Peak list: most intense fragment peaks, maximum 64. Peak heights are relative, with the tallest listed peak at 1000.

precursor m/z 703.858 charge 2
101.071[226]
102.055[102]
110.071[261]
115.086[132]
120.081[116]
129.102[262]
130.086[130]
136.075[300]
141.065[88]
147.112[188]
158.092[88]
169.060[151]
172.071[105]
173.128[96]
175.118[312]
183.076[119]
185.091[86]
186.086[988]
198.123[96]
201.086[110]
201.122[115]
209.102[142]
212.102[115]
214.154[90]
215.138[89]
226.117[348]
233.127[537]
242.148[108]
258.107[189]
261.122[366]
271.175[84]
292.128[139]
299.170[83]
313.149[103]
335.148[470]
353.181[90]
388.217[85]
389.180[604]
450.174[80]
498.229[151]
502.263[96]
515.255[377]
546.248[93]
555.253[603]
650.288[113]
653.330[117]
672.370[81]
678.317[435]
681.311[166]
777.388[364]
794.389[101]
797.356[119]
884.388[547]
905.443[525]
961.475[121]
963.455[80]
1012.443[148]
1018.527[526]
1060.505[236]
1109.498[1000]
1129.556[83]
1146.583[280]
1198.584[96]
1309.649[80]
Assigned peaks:
y1 175.118
y4 515.255
y5 678.317
y6 777.388
y7 905.443
y8 1018.527
y9 1146.583
y10 1309.649
b2 261.122
b3 389.180
b4 502.263
y1-NH3 158.092
y4-NH3 498.229
y9-NH3 1129.556
a2 233.127
imm. Q 101.071
imm. E 102.055
imm. Y 136.075
Interpretation: PYQLQVYPNER
Certainty: 0.99
Modified residues: none | Calculated monoisotopic mass: 1405.6990 Da | Share of listed intensity explained: 38% | Cleavages seen: 8 of 10 | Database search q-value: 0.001 | Protein's organism: Sparus aurata | Observed mass: 1405.701 Da

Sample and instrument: The analysed material came from Sparus aurata. Protease: trypsin. Data were collected on Q Exactive.